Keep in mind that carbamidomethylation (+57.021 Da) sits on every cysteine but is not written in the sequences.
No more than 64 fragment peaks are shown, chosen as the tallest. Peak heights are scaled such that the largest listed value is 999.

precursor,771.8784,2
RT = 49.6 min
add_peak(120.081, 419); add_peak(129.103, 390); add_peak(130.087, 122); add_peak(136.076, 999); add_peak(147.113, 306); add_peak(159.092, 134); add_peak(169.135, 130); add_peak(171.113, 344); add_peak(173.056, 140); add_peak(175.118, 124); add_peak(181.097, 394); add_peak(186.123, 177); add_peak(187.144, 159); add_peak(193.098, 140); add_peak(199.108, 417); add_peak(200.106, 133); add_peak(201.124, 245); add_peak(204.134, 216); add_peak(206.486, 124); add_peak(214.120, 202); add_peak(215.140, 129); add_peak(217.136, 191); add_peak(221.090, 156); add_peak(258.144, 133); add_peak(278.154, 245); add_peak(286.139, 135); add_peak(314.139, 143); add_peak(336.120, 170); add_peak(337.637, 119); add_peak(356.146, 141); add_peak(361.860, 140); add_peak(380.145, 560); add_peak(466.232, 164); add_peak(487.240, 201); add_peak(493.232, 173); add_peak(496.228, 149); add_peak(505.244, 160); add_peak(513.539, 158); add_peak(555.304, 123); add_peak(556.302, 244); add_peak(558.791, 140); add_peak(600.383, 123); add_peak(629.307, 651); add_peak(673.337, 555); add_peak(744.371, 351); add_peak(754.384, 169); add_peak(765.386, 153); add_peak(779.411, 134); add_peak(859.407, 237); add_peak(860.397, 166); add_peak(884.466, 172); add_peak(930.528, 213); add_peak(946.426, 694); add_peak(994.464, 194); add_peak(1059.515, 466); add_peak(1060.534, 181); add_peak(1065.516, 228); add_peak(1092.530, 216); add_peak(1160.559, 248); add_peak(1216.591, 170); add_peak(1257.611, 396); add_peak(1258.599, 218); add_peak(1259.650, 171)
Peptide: DGLPTLSDAPAWDGK (prob. 99%)
Mass error: +3.9 ppm
Cleavages seen: 11 of 14
Neutral mass: 1541.742 Da
Termini: one end was not made by the enzyme
Order not shown by the fragments: D1-G2, P10-A11, W12-D13
Fragment matches: 129.103 y1-H2O+, 130.087 y1-NH3+, 147.113 y1+, 159.092 W immonium, 173.056 b2+, 186.123 y2-H2O+, 204.134 y2+, 258.144 a3+, 286.139 b3+, 466.232 b5-H2O+, 505.244 y4+, 629.307 y12++, 673.337 y6+, 744.371 y7+, 859.407 y8+, 946.426 y9+, 1059.515 y10+, 1160.559 y11+, 1257.611 y12+

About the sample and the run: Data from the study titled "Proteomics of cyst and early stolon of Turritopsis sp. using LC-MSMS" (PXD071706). Experimental condition: organism: Turritopsis sp; material: cyst; treatment: mechanical injury. Enzyme used for proteolysis: trypsin. Peptides were fragmented with HCD and the spectra were recorded on LTQ Orbitrap.